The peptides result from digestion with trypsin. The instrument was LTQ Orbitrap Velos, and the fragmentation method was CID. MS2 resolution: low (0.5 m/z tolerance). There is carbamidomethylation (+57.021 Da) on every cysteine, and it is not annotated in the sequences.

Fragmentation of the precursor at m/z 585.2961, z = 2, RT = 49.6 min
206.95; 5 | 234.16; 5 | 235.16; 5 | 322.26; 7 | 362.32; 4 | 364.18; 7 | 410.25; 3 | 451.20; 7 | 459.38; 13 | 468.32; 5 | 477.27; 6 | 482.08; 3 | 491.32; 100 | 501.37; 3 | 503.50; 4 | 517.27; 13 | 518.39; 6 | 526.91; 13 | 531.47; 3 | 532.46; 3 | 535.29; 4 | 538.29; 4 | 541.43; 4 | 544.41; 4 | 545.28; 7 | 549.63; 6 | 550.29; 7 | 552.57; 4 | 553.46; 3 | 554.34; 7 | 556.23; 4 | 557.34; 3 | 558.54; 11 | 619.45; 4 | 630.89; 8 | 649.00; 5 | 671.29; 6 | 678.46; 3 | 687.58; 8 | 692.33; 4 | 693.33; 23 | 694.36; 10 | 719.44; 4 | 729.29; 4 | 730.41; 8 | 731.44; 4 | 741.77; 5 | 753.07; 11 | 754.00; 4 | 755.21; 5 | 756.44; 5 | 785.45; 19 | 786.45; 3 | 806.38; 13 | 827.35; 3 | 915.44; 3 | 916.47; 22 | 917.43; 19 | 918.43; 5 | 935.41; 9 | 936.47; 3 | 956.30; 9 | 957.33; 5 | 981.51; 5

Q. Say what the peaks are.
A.
- y(2), 322.26
- y(3), 451.20
- y(5), 693.33
- y(6), 806.38
- y(7), 935.41
- b(2), 235.16
- b(3), 364.18
- b(4), 477.27
- b(6), 719.44
- y(7)-H2O²⁺ or b(4)-H2O, 459.38
- y(5) 13C, 694.36
- y(7) 13C, 936.47

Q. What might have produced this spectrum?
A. YAELLEEHR(+10)
How sure: 0.99